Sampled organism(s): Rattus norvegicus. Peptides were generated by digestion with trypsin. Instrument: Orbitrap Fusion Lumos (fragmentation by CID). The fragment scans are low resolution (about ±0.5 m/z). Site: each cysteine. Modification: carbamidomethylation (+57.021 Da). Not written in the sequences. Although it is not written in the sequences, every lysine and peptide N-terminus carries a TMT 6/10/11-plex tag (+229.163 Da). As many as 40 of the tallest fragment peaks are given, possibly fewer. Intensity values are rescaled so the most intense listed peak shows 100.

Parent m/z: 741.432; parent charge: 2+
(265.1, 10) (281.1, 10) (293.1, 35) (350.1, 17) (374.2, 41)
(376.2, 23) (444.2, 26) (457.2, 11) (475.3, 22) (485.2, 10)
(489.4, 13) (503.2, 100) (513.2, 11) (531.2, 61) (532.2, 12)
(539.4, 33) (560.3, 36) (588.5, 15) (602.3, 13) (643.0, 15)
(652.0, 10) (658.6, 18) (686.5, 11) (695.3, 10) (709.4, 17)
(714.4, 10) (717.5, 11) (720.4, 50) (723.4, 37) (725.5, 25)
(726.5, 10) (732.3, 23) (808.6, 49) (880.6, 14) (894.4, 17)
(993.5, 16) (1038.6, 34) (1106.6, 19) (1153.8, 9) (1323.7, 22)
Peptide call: VDSAYEVIK
Estimated probability: 99%
Modified residues: only the fixed ones | Monoisotopic mass: 1480.8543 Da | Cleavages seen: 8 of 8 | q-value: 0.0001 | Order not shown by the fragments: none
Peak identities:
(265.1, 10) [unassigned] (281.1, 10) [unassigned] (293.1, 35) [unassigned] (350.1, 17) [unassigned] (374.2, 41) [unassigned]
(376.2, 23) [y1] (444.2, 26) [b2] (457.2, 11) [unassigned] (475.3, 22) [unassigned] (485.2, 10) [unassigned]
(489.4, 13) [y2] (503.2, 100) [a3] (513.2, 11) [b3-H2O] (531.2, 61) [b3] (532.2, 12) [b3 13C]
(539.4, 33) [unassigned] (560.3, 36) [unassigned] (588.5, 15) [y3] (602.3, 13) [b4] (643.0, 15) [unassigned]
(652.0, 10) [unassigned] (658.6, 18) [unassigned] (686.5, 11) [unassigned] (695.3, 10) [unassigned] (709.4, 17) [unassigned]
(714.4, 10) [unassigned] (717.5, 11) [y4] (720.4, 50) [unassigned] (723.4, 37) [unassigned] (725.5, 25) [unassigned]
(726.5, 10) [unassigned] (732.3, 23) [precursor-H2O++] (808.6, 49) [unassigned] (880.6, 14) [y5] (894.4, 17) [b6]
(993.5, 16) [b7] (1038.6, 34) [y7] (1106.6, 19) [b8] (1153.8, 9) [y8] (1323.7, 22) [unassigned]